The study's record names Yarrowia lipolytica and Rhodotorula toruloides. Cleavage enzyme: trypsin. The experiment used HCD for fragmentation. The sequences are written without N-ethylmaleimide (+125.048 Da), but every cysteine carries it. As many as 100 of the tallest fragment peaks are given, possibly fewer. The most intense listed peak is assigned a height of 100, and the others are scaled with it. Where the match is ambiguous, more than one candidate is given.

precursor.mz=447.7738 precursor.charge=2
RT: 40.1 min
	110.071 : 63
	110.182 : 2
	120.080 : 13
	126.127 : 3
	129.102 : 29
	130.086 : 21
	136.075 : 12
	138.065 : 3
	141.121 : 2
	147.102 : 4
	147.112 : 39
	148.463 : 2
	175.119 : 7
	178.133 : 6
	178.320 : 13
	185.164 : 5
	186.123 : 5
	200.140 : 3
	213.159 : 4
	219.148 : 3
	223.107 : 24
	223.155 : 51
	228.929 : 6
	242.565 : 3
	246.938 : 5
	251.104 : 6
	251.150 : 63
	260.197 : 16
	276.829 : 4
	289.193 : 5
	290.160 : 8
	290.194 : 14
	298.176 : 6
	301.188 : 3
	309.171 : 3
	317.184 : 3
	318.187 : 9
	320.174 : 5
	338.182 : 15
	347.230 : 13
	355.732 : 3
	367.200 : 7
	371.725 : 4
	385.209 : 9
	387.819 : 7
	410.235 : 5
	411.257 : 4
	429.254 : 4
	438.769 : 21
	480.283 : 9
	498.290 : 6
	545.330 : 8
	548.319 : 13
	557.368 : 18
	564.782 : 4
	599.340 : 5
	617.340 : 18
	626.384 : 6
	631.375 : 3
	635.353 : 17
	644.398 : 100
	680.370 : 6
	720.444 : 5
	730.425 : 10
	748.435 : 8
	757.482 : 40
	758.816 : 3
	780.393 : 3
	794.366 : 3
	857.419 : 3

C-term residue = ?
Lysine, i.e. K.

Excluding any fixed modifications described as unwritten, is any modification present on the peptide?
No, none to report.

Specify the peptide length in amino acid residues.
Length: 8 residues.

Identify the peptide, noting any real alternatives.
HLSPLSLK 99%

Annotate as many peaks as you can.
| m/z | ion |
|---|---|
| 147.112 | y1 +K |
| 260.197 | y2 +L |
| 347.230 | y3 +S |
| 557.368 | y5 +PL |
| 644.398 | y6 +S |
| 757.482 | y7 +L |
| 251.150 | b2 +HL |
| 338.182 | b3 +S |
| 548.319 | b5 +PL |
| 635.353 | b6 +S |
| 748.435 | b7 +L |
| 129.102 | y1-H2O |
| 130.086 | y1-NH3 |
| 626.384 | y6-H2O |
| 320.174 | b3-H2O |
| 617.340 | b6-H2O |
| 309.171 | b6-H2O^2 |
| 730.425 | b7-H2O |
| 223.155 | a2 |
| 720.444 | a7 |
| 438.769 | precursor-H2O^2 |
| 298.176 | int(LSP) |
| 385.209 | int(SPLS) |
| 411.257 | int(LSPL) |
| 110.071 | H immonium |

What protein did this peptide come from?
Proteophosphoglycan ppg4 (Rt10032_c08g3432, A0A511KHJ8, Rhodotorula toruloides), residues 84 to 91; it is shared, with other genes numbering 2.